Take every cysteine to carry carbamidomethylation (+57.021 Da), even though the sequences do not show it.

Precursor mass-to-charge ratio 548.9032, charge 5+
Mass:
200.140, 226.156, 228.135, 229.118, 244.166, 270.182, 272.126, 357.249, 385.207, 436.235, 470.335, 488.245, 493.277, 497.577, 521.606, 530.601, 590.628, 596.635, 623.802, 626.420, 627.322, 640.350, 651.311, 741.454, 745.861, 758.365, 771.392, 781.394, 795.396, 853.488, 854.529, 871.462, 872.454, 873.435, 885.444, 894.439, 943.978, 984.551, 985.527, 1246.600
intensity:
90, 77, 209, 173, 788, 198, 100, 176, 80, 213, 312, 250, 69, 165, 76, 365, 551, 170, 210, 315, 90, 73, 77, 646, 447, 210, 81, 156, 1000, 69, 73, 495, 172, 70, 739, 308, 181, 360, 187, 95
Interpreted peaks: b14(2+) at 795.396, y2 at 244.166, b16-18(2+) at 885.444, y7 at 741.454, b13(2+) at 745.861, b14(3+) at 530.601, y6 at 626.420, y4 at 470.335, b8 at 894.439, b11(2+) at 623.802, internal GVL at 270.182, b17(2+) at 943.978, y3 at 357.249, b2 at 229.118, b16(3+) at 596.635, b13(3+) at 497.577, internal DGV at 272.126, b11 at 1246.600, internal VLDG at 385.207, y2-18 at 226.156, b6 at 651.311, y8 at 854.529
Shortlist: {"LDLHGDSRQSHPFVPTVLDGVLLPK": "99%"}
Modified residues: none; Chemical formula: C124H198N34O36; Calculated monoisotopic mass: 2739.4708 Da; Explained intensity: 66%; Bond coverage: 13 of 24; Source protein: Carboxylesterase 1E (Ces1e, Q64176); Species: Mus musculus; Order not fixed by the main ion series: L1-D2, L3-D6, S7-R8, Q9-H11, P12-F13, P15-T16, G20-V21, P24-K25

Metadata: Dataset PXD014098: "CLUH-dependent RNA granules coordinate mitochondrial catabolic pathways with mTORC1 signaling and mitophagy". The sample analysed here came from Mus musculus. Conditions of this sample: material: primary hepatocytes; genotype: liver-specific Cluh knockout. Cleaved with trypsin. The mass spectrometer used was Q Exactive, with HCD as the fragmentation method.